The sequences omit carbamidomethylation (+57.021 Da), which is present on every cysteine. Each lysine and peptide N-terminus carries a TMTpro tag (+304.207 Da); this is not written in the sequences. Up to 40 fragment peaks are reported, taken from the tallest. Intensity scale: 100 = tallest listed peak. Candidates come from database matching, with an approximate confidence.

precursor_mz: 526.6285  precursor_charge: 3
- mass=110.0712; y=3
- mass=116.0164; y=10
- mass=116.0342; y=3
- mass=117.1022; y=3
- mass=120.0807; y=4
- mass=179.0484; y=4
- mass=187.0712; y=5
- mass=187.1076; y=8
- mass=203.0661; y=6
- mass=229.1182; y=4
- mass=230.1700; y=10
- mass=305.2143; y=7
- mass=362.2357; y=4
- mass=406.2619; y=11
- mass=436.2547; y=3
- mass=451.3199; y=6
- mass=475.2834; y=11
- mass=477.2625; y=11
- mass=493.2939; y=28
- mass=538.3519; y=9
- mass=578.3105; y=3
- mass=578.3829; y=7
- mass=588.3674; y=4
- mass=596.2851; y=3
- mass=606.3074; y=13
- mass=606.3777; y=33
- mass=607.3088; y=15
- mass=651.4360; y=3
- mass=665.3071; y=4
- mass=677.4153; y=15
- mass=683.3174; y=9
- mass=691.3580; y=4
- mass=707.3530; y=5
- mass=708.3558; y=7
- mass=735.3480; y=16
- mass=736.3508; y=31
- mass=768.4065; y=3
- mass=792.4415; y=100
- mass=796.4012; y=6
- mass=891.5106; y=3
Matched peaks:
ion	m/z
cleaved tag	305.2143
b1	436.2547
y1	451.3199
y2	538.3519
b2	596.2851
y3	651.4360
b3-H2O	665.3071
b3	683.3174
a4	768.4065
b4	796.4012
Peptide call: MCSLMLSK
Confidence: 0.90
Also possible: -
Theoretical neutral mass: 1576.8636 Da; Cleavages seen: 7 of 7; Protein: Eukaryotic translation initiation factor 4 gamma 2 (EIF4G2, P78344); Position in protein: 281-288; Taxon: Homo sapiens; Neutral mass: 1576.864 Da; Stretches of unproven order: none

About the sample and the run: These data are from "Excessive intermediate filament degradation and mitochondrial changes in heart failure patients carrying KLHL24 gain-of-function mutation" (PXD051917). Derived from Homo sapiens. Proteolysis was carried out with trypsin. Recorded with HCD fragmentation (instrument: Orbitrap Exploris 480).